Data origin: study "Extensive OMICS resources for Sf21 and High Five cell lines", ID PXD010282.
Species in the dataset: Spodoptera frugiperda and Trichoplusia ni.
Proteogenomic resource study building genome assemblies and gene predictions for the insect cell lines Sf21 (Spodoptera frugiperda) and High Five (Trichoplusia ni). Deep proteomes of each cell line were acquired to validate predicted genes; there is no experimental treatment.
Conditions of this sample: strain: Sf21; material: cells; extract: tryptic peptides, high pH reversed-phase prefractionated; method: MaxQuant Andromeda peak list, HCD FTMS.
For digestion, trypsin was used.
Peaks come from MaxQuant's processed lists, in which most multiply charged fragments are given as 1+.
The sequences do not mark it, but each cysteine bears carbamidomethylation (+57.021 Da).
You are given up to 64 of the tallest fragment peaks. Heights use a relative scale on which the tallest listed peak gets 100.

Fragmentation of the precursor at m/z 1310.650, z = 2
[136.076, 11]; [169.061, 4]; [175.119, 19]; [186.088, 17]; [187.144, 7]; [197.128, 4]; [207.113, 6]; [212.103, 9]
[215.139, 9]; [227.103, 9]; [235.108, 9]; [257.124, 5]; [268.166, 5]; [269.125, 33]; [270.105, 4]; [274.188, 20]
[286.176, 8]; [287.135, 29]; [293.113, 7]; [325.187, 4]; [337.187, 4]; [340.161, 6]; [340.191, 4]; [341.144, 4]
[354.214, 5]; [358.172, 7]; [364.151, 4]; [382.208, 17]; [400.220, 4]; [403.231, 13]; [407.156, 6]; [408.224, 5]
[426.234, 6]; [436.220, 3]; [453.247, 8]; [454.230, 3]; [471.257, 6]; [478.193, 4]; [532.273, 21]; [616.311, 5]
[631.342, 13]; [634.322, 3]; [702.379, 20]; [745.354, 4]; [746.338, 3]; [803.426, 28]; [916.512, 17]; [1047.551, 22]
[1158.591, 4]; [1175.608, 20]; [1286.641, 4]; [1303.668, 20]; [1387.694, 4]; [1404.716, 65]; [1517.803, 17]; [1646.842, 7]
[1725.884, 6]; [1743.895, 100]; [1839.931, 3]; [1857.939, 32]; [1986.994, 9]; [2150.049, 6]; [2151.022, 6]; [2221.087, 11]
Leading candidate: GQTIAYENPEITQQMLTAVEEVR (confidence 99%)
Modified residues: none
Share of listed intensity explained: 95%
Backbone bonds with an ion: 21 of 22
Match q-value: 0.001
Stretches of unproven order: G1-Q2
What each peak is:
136.08 immonium Y
169.06 b2-NH3+
175.12 y1+
186.09 b2+
187.14 internal-TI-CO
197.13 internal-TI-H2O
207.11 internal-AY-CO
212.10 internal-NP
215.14 internal-TI
227.10 internal-PE
235.11 internal-AY
257.12 internal-QQ
268.17 internal-TIA-H2O
269.13 b3-H2O+
274.19 y2+
286.18 internal-TIA
287.14 b3+
293.11 internal-YE
340.16 internal-TQQ-H2O
341.14 internal-ENP
358.17 internal-TQQ
364.15 internal-AYE
382.21 b4-H2O+
400.22 b4+
403.23 y3+
407.16 internal-YEN
453.25 b5-H2O+
454.23 b5-NH3+
471.26 b5+
478.19 internal-AYEN
532.27 y4+
616.31 b6-H2O+
631.34 y5+
634.32 b6+
702.38 y6+
745.35 b7-H2O+
746.34 b7-NH3+
803.43 y7+
916.51 y8+
1047.55 y9+
1158.59 y10-NH3+
1175.61 y10+
1286.64 y11-NH3+
1303.67 y11+
1387.69 y12-NH3+
1404.72 y12+
1517.80 y13+
1646.84 y14+
1725.88 y15-H2O+
1743.90 y15+
1839.93 y16-H2O+
1857.94 y16+
1986.99 y17+
2150.05 y18+
2221.09 y19+